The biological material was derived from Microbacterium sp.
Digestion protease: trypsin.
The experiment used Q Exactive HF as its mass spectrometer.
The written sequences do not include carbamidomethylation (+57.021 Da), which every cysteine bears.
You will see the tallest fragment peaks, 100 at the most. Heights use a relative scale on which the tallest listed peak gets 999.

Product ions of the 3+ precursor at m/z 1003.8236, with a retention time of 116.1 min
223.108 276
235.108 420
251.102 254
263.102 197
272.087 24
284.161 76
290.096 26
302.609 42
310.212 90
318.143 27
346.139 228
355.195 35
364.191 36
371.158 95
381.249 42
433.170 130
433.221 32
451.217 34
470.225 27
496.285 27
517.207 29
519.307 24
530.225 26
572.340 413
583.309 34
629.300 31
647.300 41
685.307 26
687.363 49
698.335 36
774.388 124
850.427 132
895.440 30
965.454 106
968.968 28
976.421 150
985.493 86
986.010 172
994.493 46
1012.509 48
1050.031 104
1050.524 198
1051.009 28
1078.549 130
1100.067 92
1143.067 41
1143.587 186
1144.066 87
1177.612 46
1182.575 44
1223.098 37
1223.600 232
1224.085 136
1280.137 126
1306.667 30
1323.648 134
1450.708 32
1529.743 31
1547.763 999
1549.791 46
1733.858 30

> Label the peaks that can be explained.
a2 235.108, b2 263.102, internal-SDS-H2O 272.087, internal-SPV 284.161, internal-SDS 290.096, internal-PVI 310.212, b3-H2O 346.139, internal-PEK 355.195, internal-PGSE 371.158, internal-PVIA 381.249, b4-H2O 433.170, internal-DPEK 470.225, b5-H2O 530.225, y5 572.340, internal-PGSEVL 583.309, b6-H2O 629.300, b6 647.300, y6 687.363, y14 2+ 774.388, y7 850.427, y8 965.454, y9 1078.549, y10 1177.612, y23-NH3 2+ 1223.098, y24 2+ 1280.137, y11 1306.667, y25 2+ 1323.648, y13 1450.708, y14-H2O 1529.743, y14 1547.763, y16 1733.858

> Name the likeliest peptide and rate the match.
DFTSPVIAGWSDSVPGSEVLDYDPEKAK
Estimated confidence: fairly high, 90%

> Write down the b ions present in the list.
b2 and b6.

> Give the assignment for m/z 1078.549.
m/z 1078.549: y9, the last 9 residues (LDYDPEKAK), charge 1+.

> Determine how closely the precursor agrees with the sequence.
Computed m/z 1003.8170, giving +6.6 ppm error.